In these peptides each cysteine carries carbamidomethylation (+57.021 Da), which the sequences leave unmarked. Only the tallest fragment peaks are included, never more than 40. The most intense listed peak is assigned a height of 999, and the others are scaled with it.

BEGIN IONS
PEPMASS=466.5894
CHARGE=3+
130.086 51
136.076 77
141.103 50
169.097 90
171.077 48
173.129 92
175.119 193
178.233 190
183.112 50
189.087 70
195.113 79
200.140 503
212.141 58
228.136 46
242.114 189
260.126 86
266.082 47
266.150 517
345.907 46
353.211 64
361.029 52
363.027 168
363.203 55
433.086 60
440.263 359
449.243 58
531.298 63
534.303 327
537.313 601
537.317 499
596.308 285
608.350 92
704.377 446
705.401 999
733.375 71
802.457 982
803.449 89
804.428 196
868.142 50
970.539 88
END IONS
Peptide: STAAPPAPPAPPAPR
Estimated probability: 0.99
Elemental formula: C63H100N18O18 | Monoisotopic mass: 1396.7463 Da | Share of listed intensity explained: 64% | Backbone bonds with an ion: 10 of 14 | Residues whose order the peaks leave open: S1-T2, P6-A7, P12-P14
Identified fragments:
- 705.401: y7
- 802.457: y8
- 537.313: y5
- 266.150: internal APP
- 440.263: y4
- 534.303: y11²⁺
- 596.308: b7
- 175.119: y1
- 242.114: b3-H2O
- 608.350: y6
- 169.097: internal AP
- 970.539: y10
- 260.126: b3
- 195.113: internal PP
- 189.087: b2
- 353.211: y7²⁺
- 363.203: internal PPAP
- 141.103: internal AP-CO
- 171.077: b2-H2O

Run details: Organisms in this study: Spodoptera frugiperda and Trichoplusia ni. Conditions of this sample: strain: High Five; material: cells; extract: tryptic peptides, high pH reversed-phase prefractionated; method: MaxQuant Andromeda peak list, HCD FTMS. For digestion, trypsin was used. Processing: isotope clusters collapsed and converted to charge 1; other peaks left as measured.